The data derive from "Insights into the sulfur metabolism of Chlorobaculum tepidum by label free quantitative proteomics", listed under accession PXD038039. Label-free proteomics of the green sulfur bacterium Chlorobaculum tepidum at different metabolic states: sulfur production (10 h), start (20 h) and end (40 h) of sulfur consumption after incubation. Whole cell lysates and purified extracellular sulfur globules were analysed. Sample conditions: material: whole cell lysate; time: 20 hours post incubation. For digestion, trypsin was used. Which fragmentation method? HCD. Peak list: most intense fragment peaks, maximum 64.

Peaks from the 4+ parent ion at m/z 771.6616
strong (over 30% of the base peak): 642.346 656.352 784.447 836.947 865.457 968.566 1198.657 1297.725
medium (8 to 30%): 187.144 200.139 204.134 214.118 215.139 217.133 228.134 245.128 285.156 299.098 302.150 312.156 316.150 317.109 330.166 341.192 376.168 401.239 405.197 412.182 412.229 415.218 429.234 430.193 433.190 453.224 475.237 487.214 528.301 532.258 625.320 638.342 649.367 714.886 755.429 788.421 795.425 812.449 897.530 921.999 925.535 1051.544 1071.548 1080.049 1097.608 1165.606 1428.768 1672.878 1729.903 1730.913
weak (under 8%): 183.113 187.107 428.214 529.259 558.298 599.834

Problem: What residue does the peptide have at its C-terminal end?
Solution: Lysine, symbol K.

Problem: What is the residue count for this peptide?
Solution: It contains 30 residues.

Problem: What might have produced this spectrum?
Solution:
1. ITDVVNIGIGGSDLGPFMVTEALKPFAHGK (99%)

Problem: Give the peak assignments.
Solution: 204.134 = y2 +GK; 341.192 = y3 +H; 412.229 = y4 +A; 187.107 = y5 3+ +F; 656.352 = y6 +P; 784.447 = y7 +K; 897.530 = y8 +L; 968.566 = y9 +A; 1097.608 = y10 +E; 1198.657 = y11 +T; 599.834 = y11 2+; 1297.725 = y12 +V; 649.367 = y12 2+; 1428.768 = y13 +M; 714.886 = y13 2+; 788.421 = y14 2+ +F; 1672.878 = y15 +P; 836.947 = y15 2+; 558.298 = y15 3+; 1729.903 = y16 +G; 865.457 = y16 2+; 921.999 = y17 2+ +L; 1051.544 = y20 2+ +GSD; 1080.049 = y21 2+ +G; 215.139 = b2 +IT; 330.166 = b3 +D; 429.234 = b4 +V; 528.301 = b5 +V; 642.346 = b6 +N; 755.429 = b7 +I; 812.449 = b8 +G; 925.535 = b9 +I; 312.156 = b3-H2O; 625.320 = b6-NH3; 795.425 = b8-NH3; 187.144 = a2; 401.239 = a4; 200.139 = int. NI-CO; 214.118 = int. VN; 217.133 = int. PF-CO; 228.134 = int. NI; 245.128 = int. PF; 285.156 = int. NIG; 302.150 = int. GPF; 316.150 = int. TDV; 317.109 = int. GGSD; 376.168 = int. PFM; 415.218 = int. TDVV; 428.214 = int. DVVN; 433.190 = int. GPFM; 453.224 = int. PFAH; 475.237 = int. PFMV; 1730.913 = y16 13C